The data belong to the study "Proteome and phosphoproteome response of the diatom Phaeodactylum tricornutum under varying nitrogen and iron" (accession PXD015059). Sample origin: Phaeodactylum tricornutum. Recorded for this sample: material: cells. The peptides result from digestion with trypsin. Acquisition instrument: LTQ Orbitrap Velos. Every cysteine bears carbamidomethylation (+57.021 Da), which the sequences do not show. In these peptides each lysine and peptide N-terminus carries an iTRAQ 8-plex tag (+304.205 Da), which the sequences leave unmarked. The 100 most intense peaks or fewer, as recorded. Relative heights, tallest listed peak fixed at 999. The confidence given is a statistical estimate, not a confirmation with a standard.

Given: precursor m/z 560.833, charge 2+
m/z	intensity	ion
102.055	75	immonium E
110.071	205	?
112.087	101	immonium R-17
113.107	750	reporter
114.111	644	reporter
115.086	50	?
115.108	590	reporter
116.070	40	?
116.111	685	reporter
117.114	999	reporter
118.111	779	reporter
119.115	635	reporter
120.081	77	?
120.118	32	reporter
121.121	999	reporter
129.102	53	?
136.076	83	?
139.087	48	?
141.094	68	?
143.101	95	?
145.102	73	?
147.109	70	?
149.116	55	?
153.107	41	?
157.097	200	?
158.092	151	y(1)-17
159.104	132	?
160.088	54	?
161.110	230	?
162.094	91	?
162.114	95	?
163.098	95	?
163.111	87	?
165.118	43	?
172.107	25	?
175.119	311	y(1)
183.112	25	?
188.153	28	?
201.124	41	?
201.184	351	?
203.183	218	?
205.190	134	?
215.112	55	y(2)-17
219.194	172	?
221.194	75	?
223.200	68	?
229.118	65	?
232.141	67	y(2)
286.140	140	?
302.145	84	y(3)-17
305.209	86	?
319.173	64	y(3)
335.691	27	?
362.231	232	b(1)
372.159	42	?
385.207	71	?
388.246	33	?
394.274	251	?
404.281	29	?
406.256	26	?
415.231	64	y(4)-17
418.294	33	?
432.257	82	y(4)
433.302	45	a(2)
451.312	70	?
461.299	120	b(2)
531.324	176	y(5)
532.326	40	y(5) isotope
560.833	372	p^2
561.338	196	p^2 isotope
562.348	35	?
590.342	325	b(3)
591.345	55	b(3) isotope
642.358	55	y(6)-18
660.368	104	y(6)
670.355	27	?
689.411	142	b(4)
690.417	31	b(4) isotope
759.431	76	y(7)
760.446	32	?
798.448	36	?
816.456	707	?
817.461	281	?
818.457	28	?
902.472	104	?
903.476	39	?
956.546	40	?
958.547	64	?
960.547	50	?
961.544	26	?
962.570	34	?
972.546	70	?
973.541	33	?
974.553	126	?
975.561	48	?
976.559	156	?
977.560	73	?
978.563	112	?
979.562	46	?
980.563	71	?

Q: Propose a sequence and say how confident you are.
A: GVEVLSGR
Estimated confidence: confident, 99%

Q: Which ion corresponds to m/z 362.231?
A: For m/z 362.231, the assignment is b(1): the first residue (G), charge 1+.

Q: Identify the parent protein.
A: UBA domain-containing protein (PHATRDRAFT_36043, B7G082), residues 636 to 643.

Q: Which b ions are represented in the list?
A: b1, b2, b3 and b4.

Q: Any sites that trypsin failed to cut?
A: None present.